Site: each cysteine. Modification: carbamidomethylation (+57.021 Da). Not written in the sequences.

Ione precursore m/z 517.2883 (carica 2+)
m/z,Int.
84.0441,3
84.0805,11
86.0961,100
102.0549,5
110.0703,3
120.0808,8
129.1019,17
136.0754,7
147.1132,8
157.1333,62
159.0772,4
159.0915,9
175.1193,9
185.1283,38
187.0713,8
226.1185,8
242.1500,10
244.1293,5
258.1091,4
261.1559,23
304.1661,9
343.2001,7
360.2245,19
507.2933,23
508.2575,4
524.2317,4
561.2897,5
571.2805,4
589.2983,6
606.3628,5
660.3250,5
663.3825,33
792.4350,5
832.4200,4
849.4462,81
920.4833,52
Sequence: LAGEGVFVNK, almost certain
Precursor error: +1.6 ppm; Cleavages seen: 9 of 9; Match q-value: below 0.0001; Protein match: Uncharacterized protein (TGME49_225690, S8G5U5); Organism: Toxoplasma gondii; Residues the ladder does not order: none
Annotated peaks: immonium E-H2O = 84.0441; immonium K-NH3 = 84.0805; immonium L/I = 86.0961; immonium E = 102.0549; immonium F = 120.0808; y1-H2O = 129.1019; y1 = 147.1132; a2 = 157.1333; int GE-CO = 159.0772; b2 = 185.1283; int GE = 187.0713; b3 = 242.1500; y2-NH3 = 244.1293; int AGE = 258.1091; y2 = 261.1559; int GVF = 304.1661; y3-NH3 = 343.2001; y3 = 360.2245; y4 = 507.2933; y5 = 606.3628; y6 = 663.3825; y8-NH3 = 832.4200; y8 = 849.4462; y9 = 920.4833

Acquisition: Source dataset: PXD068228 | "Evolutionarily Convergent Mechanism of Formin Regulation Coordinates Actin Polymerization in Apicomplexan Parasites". Organism of origin: Toxoplasma gondii ME49. The protease here was trypsin. Analysis was carried out on Orbitrap Eclipse.